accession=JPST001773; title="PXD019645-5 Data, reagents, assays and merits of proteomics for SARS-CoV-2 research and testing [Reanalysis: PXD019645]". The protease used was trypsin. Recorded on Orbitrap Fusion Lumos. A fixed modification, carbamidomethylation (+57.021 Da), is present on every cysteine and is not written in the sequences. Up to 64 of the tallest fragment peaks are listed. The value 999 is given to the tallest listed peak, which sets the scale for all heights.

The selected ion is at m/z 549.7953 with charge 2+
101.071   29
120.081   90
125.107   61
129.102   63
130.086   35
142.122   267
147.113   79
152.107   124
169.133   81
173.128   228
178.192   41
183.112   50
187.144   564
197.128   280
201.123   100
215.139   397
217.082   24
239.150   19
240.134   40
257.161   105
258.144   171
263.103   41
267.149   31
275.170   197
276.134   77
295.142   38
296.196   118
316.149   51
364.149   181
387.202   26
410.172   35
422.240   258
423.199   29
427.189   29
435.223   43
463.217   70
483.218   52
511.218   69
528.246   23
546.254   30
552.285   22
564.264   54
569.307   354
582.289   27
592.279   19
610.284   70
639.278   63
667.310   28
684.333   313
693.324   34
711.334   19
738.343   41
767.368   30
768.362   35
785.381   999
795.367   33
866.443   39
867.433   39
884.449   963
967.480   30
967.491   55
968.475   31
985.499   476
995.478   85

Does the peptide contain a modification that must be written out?
Negative.

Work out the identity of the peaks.
ion	m/z
y1 +K	147.113
y2 +Q	275.170
y3 +F	422.240
y4 +F	569.307
y5 +D	684.333
y6 +T	785.381
y7 +V	884.449
y8 +T	985.499
b2 +LT	215.139
y1-H2O	129.102
y1-NH3	130.086
y2-H2O	257.161
y2-NH3	258.144
y4-NH3	552.285
y5-NH3	667.310
y6-H2O	767.368
y6-NH3	768.362
y7-H2O	866.443
y8-H2O	967.491
y8-NH3	968.475
b2-H2O	197.128
b3-H2O	296.196
a2	187.144
int(TV-CO)	173.128
int(TV-H2O)	183.112
int(TV)	201.123
int(TD)	217.082
int(DF)	263.103
int(FF-CO)	267.149
int(FQ)	276.134
int(FF)	295.142
int(VTD)	316.149
int(TDF)	364.149
int(DFF)	410.172
int(FFQ)	423.199
int(VTDF)	463.217
int(TDFF)	511.218
immonium Q	101.071
immonium F	120.081

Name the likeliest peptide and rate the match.
LTVTDFFQK
Probability correct: 99%
Other possibilities: nothing close

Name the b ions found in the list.
b2.

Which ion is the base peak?
m/z: 785.381 | Ion: y6 | Description: the last 6 residues (TDFFQK), charge 1+

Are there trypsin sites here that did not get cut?
No site was missed.

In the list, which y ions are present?
y1, y2, y3, y4, y5, y6, y7 and y8.